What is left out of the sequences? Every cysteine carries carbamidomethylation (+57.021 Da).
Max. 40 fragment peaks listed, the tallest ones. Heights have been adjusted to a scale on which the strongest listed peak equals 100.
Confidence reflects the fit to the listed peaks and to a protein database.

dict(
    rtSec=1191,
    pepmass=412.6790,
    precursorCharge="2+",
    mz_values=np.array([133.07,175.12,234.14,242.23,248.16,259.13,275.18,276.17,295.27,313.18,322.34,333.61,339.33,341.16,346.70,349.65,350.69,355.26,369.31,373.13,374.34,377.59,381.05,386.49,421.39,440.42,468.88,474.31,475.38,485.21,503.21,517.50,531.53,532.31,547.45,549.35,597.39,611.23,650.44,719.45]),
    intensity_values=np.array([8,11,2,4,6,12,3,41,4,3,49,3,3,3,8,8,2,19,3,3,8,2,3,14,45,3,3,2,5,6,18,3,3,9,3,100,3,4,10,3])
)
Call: M(+15.99)KADGMR
Confidence in the match: tentative
Close rivals: none close
Precursor neutral mass: 823.343 Da
Annotated peaks:
y1 +R: 175.12
y5: 549.35
y5++: 275.18
y6++ +K: 339.33
b2 +M(+15.99)K: 276.17
b6: 650.44
y5-NH3: 532.31
b2-NH3: 259.13
a2: 248.16

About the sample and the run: Material from Homo sapiens was analysed. Recorded for this sample: material: cerebrospinal fluid; clinical group: pneumococcal meningitis; time: hospital admission, before antibiotics. Enzyme: trypsin. Acquired on LTQ Orbitrap with CID. MS2 resolution: low (0.5 m/z tolerance).